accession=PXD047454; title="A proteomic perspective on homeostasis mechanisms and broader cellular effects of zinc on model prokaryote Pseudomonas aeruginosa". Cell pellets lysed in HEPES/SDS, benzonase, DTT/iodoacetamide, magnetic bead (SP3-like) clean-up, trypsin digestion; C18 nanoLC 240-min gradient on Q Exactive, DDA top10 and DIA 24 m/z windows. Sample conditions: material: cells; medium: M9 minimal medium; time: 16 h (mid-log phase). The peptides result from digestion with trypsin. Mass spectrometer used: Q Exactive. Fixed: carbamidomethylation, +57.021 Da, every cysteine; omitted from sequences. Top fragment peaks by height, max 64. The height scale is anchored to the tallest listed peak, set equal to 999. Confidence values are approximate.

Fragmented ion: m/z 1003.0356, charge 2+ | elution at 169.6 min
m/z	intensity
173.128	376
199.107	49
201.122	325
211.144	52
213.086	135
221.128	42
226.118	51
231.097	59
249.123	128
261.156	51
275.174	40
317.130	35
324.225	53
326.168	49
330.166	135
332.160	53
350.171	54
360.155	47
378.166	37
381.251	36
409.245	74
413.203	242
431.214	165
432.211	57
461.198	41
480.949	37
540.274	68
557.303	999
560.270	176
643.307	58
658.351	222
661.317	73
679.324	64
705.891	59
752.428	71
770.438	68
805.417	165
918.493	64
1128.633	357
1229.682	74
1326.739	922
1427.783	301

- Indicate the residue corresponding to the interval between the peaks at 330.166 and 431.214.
  Gap 101.048: threonine (T), residue mass 101.048.

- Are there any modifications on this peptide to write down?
  The answer is no.

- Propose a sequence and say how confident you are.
  1. SIETFTPTPLLFTPGAANK (near certain, 99%)

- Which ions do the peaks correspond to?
  261.156: y2 +NK
557.303: y6
658.351: y7 +T
805.417: y8 +F
918.493: y9 +L
1128.633: y11 +PL
1229.682: y12 +T
1326.739: y13 +P
1427.783: y14 +T
201.122: b2 +SI
330.166: b3 +E
431.214: b4 +T
679.324: b6 +FT
540.274: y6-NH3
705.891: y14-NH3++
413.203: b4-H2O
560.270: b5-H2O
661.317: b6-H2O
173.128: a2
199.107: int TP
211.144: int PL
213.086: int ET-H2O
221.128: int TF-CO
226.118: int PGA
231.097: int ET
249.123: int TF
324.225: int PLL
332.160: int TFT-H2O
350.171: int TFT
360.155: int ETF-H2O
378.166: int ETF
409.245: int PTPL

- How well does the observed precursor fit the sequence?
  Calculation gives m/z 1003.0357, hence an error of -0.1 ppm.